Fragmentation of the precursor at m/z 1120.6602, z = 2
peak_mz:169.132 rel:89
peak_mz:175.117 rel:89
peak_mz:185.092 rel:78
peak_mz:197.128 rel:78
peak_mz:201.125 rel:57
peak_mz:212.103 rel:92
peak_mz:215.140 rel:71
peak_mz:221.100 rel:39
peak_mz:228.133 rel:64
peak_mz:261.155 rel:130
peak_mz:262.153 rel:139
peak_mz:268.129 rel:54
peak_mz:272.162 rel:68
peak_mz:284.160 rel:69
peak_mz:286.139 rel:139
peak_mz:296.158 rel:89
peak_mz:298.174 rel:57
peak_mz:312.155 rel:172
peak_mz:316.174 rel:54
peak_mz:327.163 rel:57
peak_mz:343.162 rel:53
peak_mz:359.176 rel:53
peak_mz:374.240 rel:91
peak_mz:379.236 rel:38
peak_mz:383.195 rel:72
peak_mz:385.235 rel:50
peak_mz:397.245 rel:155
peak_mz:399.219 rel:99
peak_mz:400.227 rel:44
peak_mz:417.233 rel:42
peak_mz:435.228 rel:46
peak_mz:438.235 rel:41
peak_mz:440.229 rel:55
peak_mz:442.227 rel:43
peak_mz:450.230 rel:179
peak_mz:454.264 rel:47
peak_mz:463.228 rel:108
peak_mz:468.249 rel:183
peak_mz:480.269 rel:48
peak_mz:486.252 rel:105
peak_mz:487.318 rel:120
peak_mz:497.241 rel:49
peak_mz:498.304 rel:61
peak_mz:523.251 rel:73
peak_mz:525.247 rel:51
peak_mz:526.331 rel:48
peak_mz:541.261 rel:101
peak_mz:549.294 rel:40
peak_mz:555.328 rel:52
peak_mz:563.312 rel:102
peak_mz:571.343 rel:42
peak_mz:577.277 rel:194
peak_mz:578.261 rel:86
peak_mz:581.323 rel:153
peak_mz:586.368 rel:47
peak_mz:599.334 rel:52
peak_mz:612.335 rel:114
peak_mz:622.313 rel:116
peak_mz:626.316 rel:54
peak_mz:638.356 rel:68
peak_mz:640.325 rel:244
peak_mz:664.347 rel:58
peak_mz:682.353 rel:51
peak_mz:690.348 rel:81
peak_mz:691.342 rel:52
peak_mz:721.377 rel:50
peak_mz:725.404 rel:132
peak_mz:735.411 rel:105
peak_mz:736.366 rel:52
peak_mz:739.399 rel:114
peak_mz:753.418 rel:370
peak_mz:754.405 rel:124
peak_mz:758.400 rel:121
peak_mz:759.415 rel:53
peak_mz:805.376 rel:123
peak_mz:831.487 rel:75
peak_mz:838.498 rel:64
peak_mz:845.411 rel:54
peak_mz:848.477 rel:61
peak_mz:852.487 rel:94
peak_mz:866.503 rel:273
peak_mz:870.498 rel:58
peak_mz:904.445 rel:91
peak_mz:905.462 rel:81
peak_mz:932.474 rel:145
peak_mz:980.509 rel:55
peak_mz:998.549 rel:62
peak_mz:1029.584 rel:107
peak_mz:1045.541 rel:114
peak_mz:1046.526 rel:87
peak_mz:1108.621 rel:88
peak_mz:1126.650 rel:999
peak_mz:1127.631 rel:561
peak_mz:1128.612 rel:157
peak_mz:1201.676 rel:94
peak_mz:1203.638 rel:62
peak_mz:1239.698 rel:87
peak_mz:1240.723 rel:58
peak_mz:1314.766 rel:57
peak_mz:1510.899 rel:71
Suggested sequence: TTTLSILTGLLPPTSGTVLIGGK (90%)
Formula: C101H178N24O32
Intensity explained: 26%
Backbone bonds with an ion: 8 of 22
Protein match: Retinal-specific phospholipid-transporting ATPase ABCA4 (Abca4, O35600)
Organism: Mus musculus
Stretches of unproven order: T1-L4, S5-L7, G9-L11, P13-V18, G21-K23
Matched peaks: [(1126.650, "y12"), (286.139, "b3-H2O"), (261.155, "y3"), (487.318, "y5"), (1029.584, "y11"), (486.252, "b5-H2O"), (541.261, "int PPTSGT"), (399.219, "b4-H2O"), (374.240, "y4"), (296.158, "int PPT"), (1108.621, "y12-H2O"), (185.092, "b2-H2O"), (831.487, "b8"), (383.195, "int PPTS"), (1510.899, "y16"), (272.162, "int LTG"), (228.133, "int IGG"), (870.498, "b9-H2O"), (343.162, "int PTSG"), (599.334, "b6-H2O"), (417.233, "b4")]

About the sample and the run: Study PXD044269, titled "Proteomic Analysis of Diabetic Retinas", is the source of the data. Sample origin: Mus musculus. Cleavage enzyme: trypsin. The instrument in this experiment was LTQ Orbitrap Velos.